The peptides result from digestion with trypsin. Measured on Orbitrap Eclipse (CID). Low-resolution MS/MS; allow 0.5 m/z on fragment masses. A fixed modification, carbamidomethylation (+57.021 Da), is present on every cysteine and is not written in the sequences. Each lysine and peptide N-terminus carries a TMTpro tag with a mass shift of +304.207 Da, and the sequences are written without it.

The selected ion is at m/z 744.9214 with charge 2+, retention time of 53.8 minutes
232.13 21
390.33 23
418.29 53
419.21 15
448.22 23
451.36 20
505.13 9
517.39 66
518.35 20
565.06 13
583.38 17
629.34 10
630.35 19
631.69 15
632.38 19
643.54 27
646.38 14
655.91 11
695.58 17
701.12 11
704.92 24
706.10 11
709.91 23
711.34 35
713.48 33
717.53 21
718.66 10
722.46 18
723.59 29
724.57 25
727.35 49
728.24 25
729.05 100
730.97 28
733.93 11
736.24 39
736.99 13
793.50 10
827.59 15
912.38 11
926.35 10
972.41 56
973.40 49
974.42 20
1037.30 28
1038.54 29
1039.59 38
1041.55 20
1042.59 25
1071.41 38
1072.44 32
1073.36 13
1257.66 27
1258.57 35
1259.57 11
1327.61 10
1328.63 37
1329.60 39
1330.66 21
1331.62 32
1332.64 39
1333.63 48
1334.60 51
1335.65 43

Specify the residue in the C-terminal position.
Arginine (R).

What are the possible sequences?
IVPLGAADTDGR
Assignment confidence: 99%

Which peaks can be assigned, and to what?
y2+ = 232.13, y4+ = 448.22, y10+ = 972.41, y11+ = 1071.41, b1+ = 418.29, b2+ = 517.39, b4+ = 727.35, b7+ = 926.35, b8+ = 1041.55, b10+ = 1257.66, a1+ = 390.33, precursor-H2O++ = 736.24, b1+ M+1 = 419.21, b2+ M+1 = 518.35, b4+ M+1 = 728.24, y11+ M+1 = 1072.44

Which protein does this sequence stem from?
Membrane-associated guanylate kinase, WW and PDZ domain-containing protein 1 (MAGI1, Q96QZ7), residues 870 to 881.

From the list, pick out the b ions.
b1, b2, b4, b7, b8 and b10.

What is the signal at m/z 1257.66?
m/z: 1257.66 | Ion: b10+ | Description: the first 10 residues (IVPLGAADTD), charge 1+